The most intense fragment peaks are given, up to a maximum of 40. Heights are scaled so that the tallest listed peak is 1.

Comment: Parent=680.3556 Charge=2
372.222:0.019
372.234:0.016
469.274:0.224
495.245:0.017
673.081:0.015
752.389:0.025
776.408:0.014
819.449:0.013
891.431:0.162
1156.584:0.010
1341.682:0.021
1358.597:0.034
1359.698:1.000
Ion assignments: precursor (1359.698) | y(5) (469.274) | b(8) (891.431) | y(8) (752.389) | y(4) (372.222) | b(7) (776.408) | b(11) (1156.584)
Top hit: RPEPQPADPPAGK, probability 90%
Elemental formula: C59H94N18O19
Monoisotopic mass: 1358.6943 Da
Mass error: +1.8 ppm
Explained intensity: 93%
Backbone bonds with an ion: 5 of 12

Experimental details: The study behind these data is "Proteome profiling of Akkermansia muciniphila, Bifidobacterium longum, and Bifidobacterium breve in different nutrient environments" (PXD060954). Derived from Akkermansia muciniphila ATCC BAA-835. The sample: strain: ATCC BAA-835; treatment: monoculture; medium: BHI base medium; material: cell pellet; time: 24 h. Digestion protease: trypsin. Instrument used: timsTOF Pro.